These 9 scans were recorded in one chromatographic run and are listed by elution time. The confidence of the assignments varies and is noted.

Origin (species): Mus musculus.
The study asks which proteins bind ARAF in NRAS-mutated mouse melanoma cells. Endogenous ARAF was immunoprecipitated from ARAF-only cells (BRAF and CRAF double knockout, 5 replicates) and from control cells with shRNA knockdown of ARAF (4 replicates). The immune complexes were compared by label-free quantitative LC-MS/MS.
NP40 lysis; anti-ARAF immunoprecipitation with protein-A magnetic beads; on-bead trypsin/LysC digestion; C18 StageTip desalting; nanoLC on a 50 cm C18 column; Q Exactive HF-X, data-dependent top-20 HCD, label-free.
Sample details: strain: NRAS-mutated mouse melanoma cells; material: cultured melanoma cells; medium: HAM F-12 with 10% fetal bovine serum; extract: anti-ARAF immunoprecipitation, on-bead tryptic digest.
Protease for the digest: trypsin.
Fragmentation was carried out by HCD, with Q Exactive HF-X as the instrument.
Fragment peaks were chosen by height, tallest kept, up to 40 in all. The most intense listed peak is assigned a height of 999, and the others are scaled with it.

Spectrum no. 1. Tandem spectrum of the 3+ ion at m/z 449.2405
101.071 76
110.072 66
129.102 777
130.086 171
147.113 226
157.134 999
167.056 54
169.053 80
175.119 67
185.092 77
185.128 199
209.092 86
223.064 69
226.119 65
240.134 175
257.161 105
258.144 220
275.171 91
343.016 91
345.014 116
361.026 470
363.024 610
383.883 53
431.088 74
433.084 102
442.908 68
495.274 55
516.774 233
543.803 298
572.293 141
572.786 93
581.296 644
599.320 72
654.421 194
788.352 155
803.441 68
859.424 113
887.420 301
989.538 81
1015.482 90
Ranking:
1. AIESSARDAAVQK (good)
Precursor mass error: -0.1 ppm
Backbone bonds with an ion: 4 of 12
From protein: YEATS domain-containing protein 2 (Yeats2, Q3TUF7)
Fragment assignments: {"y_1": 147.113, "y_2": 275.171, "y_10^2": 516.774, "y_11^2": 581.296, "b_2": 185.128, "y_1-H2O": 129.102, "y_1-NH3": 130.086, "y_2-H2O": 257.161, "y_2-NH3": 258.144, "y_11-H2O^2": 572.293, "y_11-NH3^2": 572.786, "a_2": 157.134, "Imm-Q": 101.071}

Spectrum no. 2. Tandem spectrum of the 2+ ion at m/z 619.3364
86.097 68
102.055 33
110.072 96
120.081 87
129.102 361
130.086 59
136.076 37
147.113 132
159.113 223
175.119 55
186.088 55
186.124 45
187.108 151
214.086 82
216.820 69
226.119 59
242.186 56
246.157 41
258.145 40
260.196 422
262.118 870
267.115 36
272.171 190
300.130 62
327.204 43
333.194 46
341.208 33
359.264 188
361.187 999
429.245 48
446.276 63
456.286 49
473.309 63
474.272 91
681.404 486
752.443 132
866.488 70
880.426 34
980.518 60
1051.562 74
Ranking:
1. SVANNAPQALPR (firm)
Precursor mass error: +0.6 ppm
Backbone bonds with an ion: 7 of 11
From protein: Partitioning defective 3 homolog (Pard3, Q99NH2)
Fragment assignments: {"y_1": 175.119, "y_2": 272.171, "y_6": 681.404, "y_6^2": 341.208, "y_7": 752.443, "y_8": 866.488, "y_9": 980.518, "y_10": 1051.562, "b_2": 187.108, "b_3": 258.145, "a_2": 159.113, "int(ANN)": 300.130, "Imm-L/I": 86.097}

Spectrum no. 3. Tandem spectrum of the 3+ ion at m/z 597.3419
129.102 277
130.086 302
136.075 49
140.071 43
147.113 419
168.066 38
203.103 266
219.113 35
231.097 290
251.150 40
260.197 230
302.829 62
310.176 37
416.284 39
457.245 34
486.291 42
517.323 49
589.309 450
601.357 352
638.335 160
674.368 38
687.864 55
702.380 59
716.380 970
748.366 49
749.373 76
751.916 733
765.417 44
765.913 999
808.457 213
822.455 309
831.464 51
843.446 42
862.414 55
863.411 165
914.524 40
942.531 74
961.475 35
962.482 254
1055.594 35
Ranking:
1. FAVRDMRQTVAVGVIK (good)
Precursor mass error: +0.3 ppm
Backbone bonds with an ion: 7 of 15
Fragment assignments: {"y_1": 147.113, "y_2": 260.197, "y_4": 416.284, "y_11^2": 601.357, "b_2": 219.113, "b_5": 589.309, "b_11^2": 638.335, "b_12^2": 687.864, "b_13^2": 716.380, "b_14^2": 765.913, "b_15^2": 822.455, "y_1-H2O": 129.102, "y_1-NH3": 130.086}

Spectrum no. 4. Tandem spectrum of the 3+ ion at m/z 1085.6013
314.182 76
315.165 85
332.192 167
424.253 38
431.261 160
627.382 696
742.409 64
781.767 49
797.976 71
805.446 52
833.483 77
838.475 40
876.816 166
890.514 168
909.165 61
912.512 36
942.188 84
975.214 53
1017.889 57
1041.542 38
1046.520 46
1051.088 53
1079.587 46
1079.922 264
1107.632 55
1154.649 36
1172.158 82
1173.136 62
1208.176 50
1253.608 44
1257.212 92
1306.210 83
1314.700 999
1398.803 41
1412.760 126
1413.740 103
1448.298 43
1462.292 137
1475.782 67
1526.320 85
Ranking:
1. INRVTNRNITLSLVANPSHLEAVDPVVQGK (good)
Precursor mass error: -2.3 ppm
Backbone bonds with an ion: 11 of 29
From protein: 2-oxoglutarate dehydrogenase-like, mitochondrial (Ogdhl, E9Q7L0)
Fragment assignments: {"y_3": 332.192, "y_4": 431.261, "y_6": 627.382, "y_7": 742.409, "y_9": 912.512, "y_10": 1041.542, "y_11": 1154.649, "y_14": 1475.782, "b_14^2": 797.976, "b_15^2": 833.483, "b_16^2": 890.514, "b_19^2": 1051.088, "b_20^2": 1107.632, "b_21^2": 1172.158, "b_23^2": 1257.212, "b_24^2": 1314.700, "b_26^2": 1412.760, "b_27^2": 1462.292, "b_28^2": 1526.320, "y_3-H2O": 314.182, "y_3-NH3": 315.165, "b_24-NH3^2": 1306.210, "precursor-H2O^3": 1079.587, "precursor-NH3^3": 1079.922, "int(PVVQ)": 424.253}

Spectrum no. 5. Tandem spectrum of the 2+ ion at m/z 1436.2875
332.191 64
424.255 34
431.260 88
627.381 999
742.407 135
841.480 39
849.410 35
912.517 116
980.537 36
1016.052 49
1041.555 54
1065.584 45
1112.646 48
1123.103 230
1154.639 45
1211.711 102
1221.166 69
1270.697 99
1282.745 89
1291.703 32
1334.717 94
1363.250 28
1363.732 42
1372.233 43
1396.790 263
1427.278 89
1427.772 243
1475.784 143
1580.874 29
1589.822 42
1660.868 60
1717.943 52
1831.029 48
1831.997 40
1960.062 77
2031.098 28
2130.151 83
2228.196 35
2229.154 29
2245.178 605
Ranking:
1. VTNRNITLSLVANPSHLEAVDPVVQGK (firm)
Precursor mass error: -0.3 ppm
Backbone bonds with an ion: 16 of 26
From protein: 2-oxoglutarate dehydrogenase-like, mitochondrial (Ogdhl, E9Q7L0)
Fragment assignments: {"y_3": 332.191, "y_4": 431.260, "y_6": 627.381, "y_7": 742.407, "y_8": 841.480, "y_10": 1041.555, "y_11": 1154.639, "y_12": 1291.703, "y_14": 1475.784, "y_15": 1589.822, "y_16": 1660.868, "b_8": 912.517, "b_10": 1112.646, "b_11": 1211.711, "b_12": 1282.745, "b_13": 1396.790, "b_15": 1580.874, "b_16": 1717.943, "b_17": 1831.029, "b_18": 1960.062, "b_18^2": 980.537, "b_19": 2031.098, "b_19^2": 1016.052, "b_20": 2130.151, "b_20^2": 1065.584, "b_21": 2245.178, "b_21^2": 1123.103, "b_23^2": 1221.166, "b_24^2": 1270.697, "b_25^2": 1334.717, "b_26^2": 1363.250, "b_21-NH3": 2228.196, "precursor-H2O^2": 1427.278, "precursor-NH3^2": 1427.772, "int(PVVQ)": 424.255}

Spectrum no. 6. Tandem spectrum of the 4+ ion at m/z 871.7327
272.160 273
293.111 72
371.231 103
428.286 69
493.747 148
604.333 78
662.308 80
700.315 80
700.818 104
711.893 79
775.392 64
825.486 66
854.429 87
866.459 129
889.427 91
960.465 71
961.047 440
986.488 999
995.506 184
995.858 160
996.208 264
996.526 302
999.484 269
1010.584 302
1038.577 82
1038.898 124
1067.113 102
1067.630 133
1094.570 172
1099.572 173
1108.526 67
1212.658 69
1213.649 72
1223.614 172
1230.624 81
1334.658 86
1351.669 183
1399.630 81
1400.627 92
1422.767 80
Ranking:
1. SALVKPVTINVGRAGAASLDVIQEVEYVKEEAK (good)
Precursor mass error: +0.9 ppm
Backbone bonds with an ion: 11 of 32
From protein: Probable ATP-dependent RNA helicase DDX41 (Ddx41, Q91VN6)
Fragment assignments: {"y_5": 604.333, "y_7": 866.459, "y_8": 995.506, "y_9": 1094.570, "y_10": 1223.614, "y_11": 1351.669, "y_28^3": 995.858, "y_29^3": 1038.577, "b_3": 272.160, "b_4": 371.231, "b_20^2": 961.047, "b_21^2": 1010.584, "b_22^2": 1067.113, "y_11-NH3": 1334.658}

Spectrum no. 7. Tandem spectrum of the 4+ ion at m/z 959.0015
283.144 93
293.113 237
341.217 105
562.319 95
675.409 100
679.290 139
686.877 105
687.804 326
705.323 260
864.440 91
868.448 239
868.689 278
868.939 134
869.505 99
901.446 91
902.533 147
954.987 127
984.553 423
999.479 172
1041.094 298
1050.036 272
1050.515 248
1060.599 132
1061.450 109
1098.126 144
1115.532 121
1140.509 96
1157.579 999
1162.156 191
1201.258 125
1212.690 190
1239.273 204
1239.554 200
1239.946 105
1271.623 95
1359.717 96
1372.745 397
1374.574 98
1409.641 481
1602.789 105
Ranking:
1. RLIVDVIRFQPGETLTEILETPATNEQEAEHQR (tentative)
Fragment assignments: {"y_9": 1140.509, "y_12": 1409.641, "y_12^2": 705.323, "b_15^2": 869.505, "b_17^2": 984.553, "b_18^2": 1041.094, "b_20^2": 1162.156, "b_21^2": 1212.690}

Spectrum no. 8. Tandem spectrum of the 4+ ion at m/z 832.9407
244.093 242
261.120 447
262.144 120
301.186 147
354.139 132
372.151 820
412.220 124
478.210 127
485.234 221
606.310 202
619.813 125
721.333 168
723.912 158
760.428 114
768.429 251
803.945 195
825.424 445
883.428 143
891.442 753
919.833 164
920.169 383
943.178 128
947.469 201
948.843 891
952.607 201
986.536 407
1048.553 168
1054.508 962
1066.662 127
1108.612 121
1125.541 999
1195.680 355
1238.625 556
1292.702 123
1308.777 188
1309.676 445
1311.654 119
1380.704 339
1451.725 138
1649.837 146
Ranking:
1. DAGQISGLNVLRVINEPTAAALAYGLDKSEDK (firm)
Precursor mass error: +0.8 ppm
Backbone bonds with an ion: 16 of 31
From protein: Stress-70 protein, mitochondrial (Hspa9, P38647)
Fragment assignments: {"y_2": 262.144, "y_4": 478.210, "y_5": 606.310, "y_6": 721.333, "y_8": 891.442, "y_9": 1054.508, "y_10": 1125.541, "y_11": 1238.625, "y_11^2": 619.813, "y_12": 1309.676, "y_13": 1380.704, "y_14": 1451.725, "y_16": 1649.837, "y_16^2": 825.424, "y_26^3": 919.833, "y_27^3": 948.843, "y_28^3": 986.536, "b_3": 244.093, "b_4": 372.151, "b_5": 485.234, "b_4-H2O": 354.139, "int(PTAAA)": 412.220, "y_26^3 iso1": 920.169}

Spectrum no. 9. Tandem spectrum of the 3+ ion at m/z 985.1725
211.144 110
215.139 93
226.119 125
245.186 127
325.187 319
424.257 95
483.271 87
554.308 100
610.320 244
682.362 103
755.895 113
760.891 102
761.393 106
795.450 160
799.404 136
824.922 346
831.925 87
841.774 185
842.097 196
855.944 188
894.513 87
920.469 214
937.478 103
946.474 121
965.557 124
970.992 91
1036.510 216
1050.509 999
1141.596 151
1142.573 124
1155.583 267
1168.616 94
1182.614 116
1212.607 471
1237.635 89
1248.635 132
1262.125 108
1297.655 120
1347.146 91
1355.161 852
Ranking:
1. RTLRDIETFYNTSIEEMPLNVADLI (good)
Precursor mass error: +1.8 ppm
Backbone bonds with an ion: 10 of 24
From protein: Eukaryotic initiation factor 4A-I (Eif4a1, P60843)
Fragment assignments: {"y_2": 245.186, "b_12^2": 755.895, "b_13^2": 799.404, "b_14^2": 855.944, "b_15^2": 920.469, "b_17^2": 1050.509, "b_19^2": 1155.583, "b_20^2": 1212.607, "b_21^2": 1262.125, "b_22^2": 1297.655, "b_23^2": 1355.161, "int(PL)": 211.144, "int(TL)": 215.139, "int(PLN)": 325.187, "int(PLNV)": 424.257, "int(PLNVAD)": 610.320}